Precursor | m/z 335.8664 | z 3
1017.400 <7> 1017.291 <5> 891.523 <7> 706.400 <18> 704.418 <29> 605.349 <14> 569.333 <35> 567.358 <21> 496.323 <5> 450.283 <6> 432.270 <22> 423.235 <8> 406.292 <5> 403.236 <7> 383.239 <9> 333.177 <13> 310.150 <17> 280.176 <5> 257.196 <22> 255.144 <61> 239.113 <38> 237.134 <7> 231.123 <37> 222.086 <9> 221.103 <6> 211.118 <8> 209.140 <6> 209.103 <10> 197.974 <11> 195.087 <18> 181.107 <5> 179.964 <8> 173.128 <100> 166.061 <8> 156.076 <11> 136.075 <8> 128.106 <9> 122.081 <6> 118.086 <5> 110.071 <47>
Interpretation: SITHALKHV
Match confidence: 99%
PTMs: none | Formula: C45H76N14O12 | Calculated monoisotopic mass: 1004.5767 Da | Mass error: +0.7 ppm | Share of listed intensity explained: 58% | From protein: Adenylyl cyclase-associated protein 1 (CAP1, Q01518) | Location: 266-274 | Observed mass: 1004.577 Da | Residues whose order the peaks leave open: S1-I2
Peaks accounted for:
1017.400 <7> [n/a] 1017.291 <5> [n/a] 891.523 <7> [n/a] 706.400 <18> [n/a] 704.418 <29> [y6+] 605.349 <14> [n/a] 569.333 <35> [n/a] 567.358 <21> [y5+] 496.323 <5> [y4+] 450.283 <6> [internal-HALK] 432.270 <22> [n/a] 423.235 <8> [internal-ITHA] 406.292 <5> [n/a] 403.236 <7> [y7++] 383.239 <9> [y3+] 333.177 <13> [n/a] 310.150 <17> [internal-THA] 280.176 <5> [n/a] 257.196 <22> [n/a] 255.144 <61> [y2+] 239.113 <38> [internal-TH] 237.134 <7> [y2-H2O+] 231.123 <37> [n/a] 222.086 <9> [n/a] 221.103 <6> [internal-TH-H2O] 211.118 <8> [internal-TH-CO] 209.140 <6> [n/a] 209.103 <10> [internal-HA] 197.974 <11> [n/a] 195.087 <18> [n/a] 181.107 <5> [internal-HA-CO] 179.964 <8> [n/a] 173.128 <100> [a2+] 166.061 <8> [n/a] 156.076 <11> [n/a] 136.075 <8> [n/a] 128.106 <9> [n/a] 122.081 <6> [n/a] 118.086 <5> [y1+] 110.071 <47> [Imm-H]

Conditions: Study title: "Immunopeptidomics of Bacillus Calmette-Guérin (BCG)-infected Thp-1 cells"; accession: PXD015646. Recorded for this sample: organism: Homo sapiens infected with Mycobacterium bovis BCG; strain: THP-1; material: macrophage-like cells (PMA-differentiated); treatment: infection with BCG-GFP; extract: HLA class I-bound peptides (W6/32 immunoprecipitation); fraction: pooled odd HPLC fractions. There was no protease digestion in this experiment. The mass spectrometer used for acquisition was Orbitrap Fusion Lumos.